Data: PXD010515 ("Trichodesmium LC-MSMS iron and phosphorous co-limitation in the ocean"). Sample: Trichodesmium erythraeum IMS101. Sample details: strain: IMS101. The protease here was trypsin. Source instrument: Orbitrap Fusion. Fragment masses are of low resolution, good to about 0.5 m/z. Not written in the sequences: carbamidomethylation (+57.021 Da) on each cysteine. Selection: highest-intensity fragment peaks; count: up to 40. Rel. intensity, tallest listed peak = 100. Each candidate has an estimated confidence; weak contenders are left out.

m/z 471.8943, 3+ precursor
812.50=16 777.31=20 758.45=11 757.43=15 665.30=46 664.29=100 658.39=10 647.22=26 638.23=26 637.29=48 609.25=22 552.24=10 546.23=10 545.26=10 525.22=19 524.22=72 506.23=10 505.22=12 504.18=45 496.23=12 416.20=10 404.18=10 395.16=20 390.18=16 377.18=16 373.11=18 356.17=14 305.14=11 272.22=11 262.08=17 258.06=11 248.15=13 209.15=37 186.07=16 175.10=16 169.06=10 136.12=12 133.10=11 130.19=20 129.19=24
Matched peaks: 175.10 is y1, 209.15 is b2, 262.08 is y2, 377.18 is b3-H2O, 390.18 is y3, 395.16 is b3, 496.23 is a4, 504.18 is y4, 505.22 is y4 M+1, 524.22 is b4, 525.22 is b4 M+1, 637.29 is b5, 638.23 is b5 M+1, 647.22 is y5-NH3, 664.29 is y5, 665.30 is y5 M+1, 777.31 is y6
Ranked matches:
1. HAWELLCNQSR (confidence 99%)
Mods: only the fixed ones | Elemental formula: C60H92N20O18S | Cleavages seen: 9 of 10 | Source protein: Arginine--tRNA ligase (argS, Q10XL4)